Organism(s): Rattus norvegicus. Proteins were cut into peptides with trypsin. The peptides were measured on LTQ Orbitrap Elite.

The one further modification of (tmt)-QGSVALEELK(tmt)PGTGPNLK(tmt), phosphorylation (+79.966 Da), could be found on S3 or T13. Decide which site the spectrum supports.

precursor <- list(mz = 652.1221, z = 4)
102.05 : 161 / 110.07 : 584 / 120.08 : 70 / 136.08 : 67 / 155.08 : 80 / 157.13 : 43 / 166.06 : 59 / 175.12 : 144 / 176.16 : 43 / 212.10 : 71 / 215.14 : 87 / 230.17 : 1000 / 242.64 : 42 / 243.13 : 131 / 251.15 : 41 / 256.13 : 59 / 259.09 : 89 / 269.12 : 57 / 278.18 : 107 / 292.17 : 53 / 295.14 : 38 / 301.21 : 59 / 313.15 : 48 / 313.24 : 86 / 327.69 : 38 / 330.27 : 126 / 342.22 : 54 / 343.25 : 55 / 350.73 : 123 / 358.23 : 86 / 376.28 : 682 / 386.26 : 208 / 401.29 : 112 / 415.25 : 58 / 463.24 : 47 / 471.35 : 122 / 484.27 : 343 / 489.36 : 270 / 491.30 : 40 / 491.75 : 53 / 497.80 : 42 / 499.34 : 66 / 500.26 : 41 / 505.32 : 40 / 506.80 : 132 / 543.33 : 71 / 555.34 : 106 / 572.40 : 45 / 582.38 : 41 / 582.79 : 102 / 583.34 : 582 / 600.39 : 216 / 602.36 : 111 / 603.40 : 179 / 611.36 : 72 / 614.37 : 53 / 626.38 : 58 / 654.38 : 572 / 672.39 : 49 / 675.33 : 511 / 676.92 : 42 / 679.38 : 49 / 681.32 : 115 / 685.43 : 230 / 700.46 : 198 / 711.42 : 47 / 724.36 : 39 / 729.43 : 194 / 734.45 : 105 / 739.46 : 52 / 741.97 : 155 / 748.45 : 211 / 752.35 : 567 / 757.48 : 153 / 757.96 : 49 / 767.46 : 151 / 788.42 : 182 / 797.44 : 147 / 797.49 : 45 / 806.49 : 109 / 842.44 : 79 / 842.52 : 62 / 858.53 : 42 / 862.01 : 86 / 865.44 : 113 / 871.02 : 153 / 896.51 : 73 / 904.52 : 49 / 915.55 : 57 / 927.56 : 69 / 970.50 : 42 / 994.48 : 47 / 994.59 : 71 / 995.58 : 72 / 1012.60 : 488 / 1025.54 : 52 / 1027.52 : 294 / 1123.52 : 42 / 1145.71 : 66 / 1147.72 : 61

The site turns out to be S3: (tmt)-QGS(ph)VALEELK(tmt)PGTGPNLK(tmt). What is seen for y9²⁺ at 685.43, b5 at 752.35 and y8 at 1012.60 fits S3 and does not fit T13.

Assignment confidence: very strong, 99%
Annotated peaks: 102.05 Imm-E, 155.08 int. PG, 212.10 int. PN, 215.14 int. LE-CO, 230.17 tag ion, 243.13 int. LE, 256.13 int. PGT, 259.09 int. EE, 269.12 int. GPN, 313.15 int. PGTG, 342.22 y4-NH3²⁺, 350.73 y4²⁺, 358.23 b1, 376.28 y1, 415.25 b2, 471.35 y2-H2O, 484.27 b3-H3PO4, 489.36 y2, 497.80 y8-H2O²⁺, 506.80 y8²⁺, 582.38 int. ELK(tmt)-H2O, 583.34 b4-H3PO4, 600.39 int. ELK(tmt), 603.40 y3, 654.38 b5-H3PO4, 676.92 y9-NH3²⁺, 681.32 b4, 685.43 y9²⁺, 700.46 y4, 724.36 a5, 729.43 int. EELK(tmt), 741.97 y10²⁺, 748.45 b10-H3PO4²⁺, 752.35 b5, 757.48 y5, 767.46 b6-H3PO4, 797.44 b10²⁺, 797.49 y11-H2O²⁺, 806.49 y11²⁺, 862.01 y12-H2O²⁺, 865.44 b6, 871.02 y12²⁺, 896.51 b7-H3PO4, 904.52 b14-H3PO4²⁺, 915.55 y7, 927.56 y13²⁺, 994.48 b7, 994.59 y8-H2O, 1012.60 y8, 1025.54 b8-H3PO4, 1123.52 b8